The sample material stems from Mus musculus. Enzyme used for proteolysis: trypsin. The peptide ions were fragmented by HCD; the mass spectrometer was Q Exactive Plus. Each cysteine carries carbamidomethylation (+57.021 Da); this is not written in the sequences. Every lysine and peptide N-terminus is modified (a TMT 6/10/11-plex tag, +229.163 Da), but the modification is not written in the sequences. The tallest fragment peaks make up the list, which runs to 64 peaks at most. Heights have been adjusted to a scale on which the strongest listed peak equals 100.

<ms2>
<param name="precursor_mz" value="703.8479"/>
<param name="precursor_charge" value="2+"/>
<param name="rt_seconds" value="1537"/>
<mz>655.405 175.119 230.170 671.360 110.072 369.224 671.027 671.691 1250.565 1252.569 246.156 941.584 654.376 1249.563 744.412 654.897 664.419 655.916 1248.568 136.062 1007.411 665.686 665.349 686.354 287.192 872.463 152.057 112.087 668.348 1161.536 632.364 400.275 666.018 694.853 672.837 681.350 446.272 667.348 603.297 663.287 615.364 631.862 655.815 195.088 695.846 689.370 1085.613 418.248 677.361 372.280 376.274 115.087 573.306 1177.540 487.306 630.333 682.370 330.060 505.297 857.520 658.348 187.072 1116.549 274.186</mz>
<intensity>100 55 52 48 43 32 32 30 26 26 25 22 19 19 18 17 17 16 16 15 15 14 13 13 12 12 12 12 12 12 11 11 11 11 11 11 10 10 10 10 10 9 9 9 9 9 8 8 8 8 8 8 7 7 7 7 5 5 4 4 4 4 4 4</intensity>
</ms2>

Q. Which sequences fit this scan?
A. GISQEQCEAR [near certain, 99%]

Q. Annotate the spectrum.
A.
- y1 +R, 175.12
- y2 +A, 246.16
- y5 +QCE, 663.29
- y8 +SQE, 1007.41
- b1 +G, 287.19
- b2 +I, 400.28
- b3 +S, 487.31
- b4 +Q, 615.36
- b5 +E, 744.41
- b6 +Q, 872.46
- b8 +CE, 1161.54
- a2, 372.28
- imm. R-17, 112.09
- intact tag, 230.17

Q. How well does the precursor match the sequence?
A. Calculation gives m/z 703.8484, hence an error of -0.7 ppm.

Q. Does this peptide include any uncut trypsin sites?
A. None.